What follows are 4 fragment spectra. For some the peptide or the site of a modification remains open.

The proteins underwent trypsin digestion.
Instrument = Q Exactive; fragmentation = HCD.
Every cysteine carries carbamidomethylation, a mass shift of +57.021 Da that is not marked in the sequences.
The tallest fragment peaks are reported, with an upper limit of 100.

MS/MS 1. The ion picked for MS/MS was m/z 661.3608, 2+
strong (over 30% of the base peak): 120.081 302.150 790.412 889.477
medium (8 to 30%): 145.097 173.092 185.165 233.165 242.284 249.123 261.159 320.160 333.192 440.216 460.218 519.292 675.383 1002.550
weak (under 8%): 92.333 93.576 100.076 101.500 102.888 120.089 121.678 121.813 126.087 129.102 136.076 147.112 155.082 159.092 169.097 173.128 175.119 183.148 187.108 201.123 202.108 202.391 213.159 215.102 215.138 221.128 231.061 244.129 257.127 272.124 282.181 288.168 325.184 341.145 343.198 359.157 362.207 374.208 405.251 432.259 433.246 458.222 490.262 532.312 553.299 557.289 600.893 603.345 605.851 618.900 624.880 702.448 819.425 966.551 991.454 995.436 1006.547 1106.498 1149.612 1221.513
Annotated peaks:
120.08 → Imm-F
129.10 → y1-H2O
145.10 → a2
147.11 → y1
155.08 → b2-H2O
159.09 → Imm-W
169.10 → int. VS-H2O
173.09 → b2
185.17 → int. LV-CO
187.11 → int. VS
213.16 → int. LV
215.10 → int. VD
221.13 → int. TF-CO
233.17 → int. FL-CO
244.13 → int. GVS
249.12 → int. TF
261.16 → int. FL
272.12 → int. VDG
302.15 → b3-H2O
320.16 → b3
333.19 → y2
343.20 → int. GVSV
359.16 → int. DGVS
362.21 → int. TFL
405.25 → a4
432.26 → y3
433.25 → b4
519.29 → y4
532.31 → b5
675.38 → y6
790.41 → y7
889.48 → y8
1002.55 → y9
Ranked matches: {"ATFLVDGVSVWK": 0.99}

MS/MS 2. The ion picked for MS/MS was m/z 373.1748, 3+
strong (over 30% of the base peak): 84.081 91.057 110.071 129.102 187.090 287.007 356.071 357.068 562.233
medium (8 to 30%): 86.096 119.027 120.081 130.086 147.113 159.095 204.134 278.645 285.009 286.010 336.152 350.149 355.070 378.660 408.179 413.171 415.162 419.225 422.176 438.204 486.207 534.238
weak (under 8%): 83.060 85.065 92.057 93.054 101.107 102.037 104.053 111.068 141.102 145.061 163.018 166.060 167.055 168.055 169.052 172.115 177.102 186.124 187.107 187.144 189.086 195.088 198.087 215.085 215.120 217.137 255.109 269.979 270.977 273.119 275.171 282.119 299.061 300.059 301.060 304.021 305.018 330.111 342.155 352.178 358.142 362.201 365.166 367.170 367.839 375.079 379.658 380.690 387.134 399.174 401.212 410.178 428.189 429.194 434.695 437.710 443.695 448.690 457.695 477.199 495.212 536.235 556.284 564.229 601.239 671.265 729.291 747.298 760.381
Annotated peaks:
84.08 → Imm-K-NH3
86.10 → Imm-L/I
101.11 → Imm-K
104.05 → Imm-M
110.07 → Imm-H
120.08 → Imm-F
129.10 → y1-H2O
130.09 → y1-NH3
145.06 → int. GS
147.11 → y1
186.12 → y2-H2O
187.11 → y2-NH3
195.09 → int. HG
204.13 → y2
273.12 → int. GSAG
275.17 → y3
278.65 → y6^2
282.12 → int. HGS
342.16 → int. GFH
350.15 → b6^2
352.18 → y7^2
358.14 → b3
362.20 → y4
367.17 → precursor-H2O^3
378.66 → b7^2
380.69 → y8^2
399.17 → int. GFHG
401.21 → y5-H2O
413.17 → b8-H2O^2
415.16 → b4
419.23 → y5
422.18 → b8^2
429.19 → y9^2
448.69 → b9-H2O^2
457.70 → b9^2
477.20 → b10-H2O^2
486.21 → b10^2
534.24 → a5
556.28 → y6
562.23 → b5
Ranked matches: {"M(+15.99)IN(-17.03)GFHGSAGK": 0.70}

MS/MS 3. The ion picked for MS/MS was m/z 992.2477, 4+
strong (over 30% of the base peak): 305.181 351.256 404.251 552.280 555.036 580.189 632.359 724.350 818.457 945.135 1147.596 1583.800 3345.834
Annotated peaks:
552.28 → y8^2
1583.80 → b16
Ranked matches: {"NAVTAQGRIDPSQSTGFVFLNCLINGTEEYM(+15.99)KLFK picked at isotope +1": 0.50, "TSDTLGSIADSVYGGLVSPEQIQVANSETDLSVLDVGTK": 0.15}

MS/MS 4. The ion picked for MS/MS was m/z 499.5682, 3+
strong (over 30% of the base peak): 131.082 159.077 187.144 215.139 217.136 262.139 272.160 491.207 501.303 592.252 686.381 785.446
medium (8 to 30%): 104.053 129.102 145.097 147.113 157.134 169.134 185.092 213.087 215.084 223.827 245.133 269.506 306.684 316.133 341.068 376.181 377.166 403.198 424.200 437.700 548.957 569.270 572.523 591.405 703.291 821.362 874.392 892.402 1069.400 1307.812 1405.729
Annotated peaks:
104.05 → Imm-M
129.10 → y1-H2O
131.08 → a2
147.11 → y1
159.08 → b2
217.14 → int. IM-CO
245.13 → int. IM
262.14 → y2
272.16 → b3
377.17 → y3
403.20 → b4
437.70 → y8-H2O^2
491.21 → y4
592.25 → y5
703.29 → y6-NH3
821.36 → y7
874.39 → y8-H2O
892.40 → y8
Ranked matches: {"SAIMTTATQTNN(+0.98)DK": 0.75, "SAIMTTATQTN(+0.98)NDK": 0.20}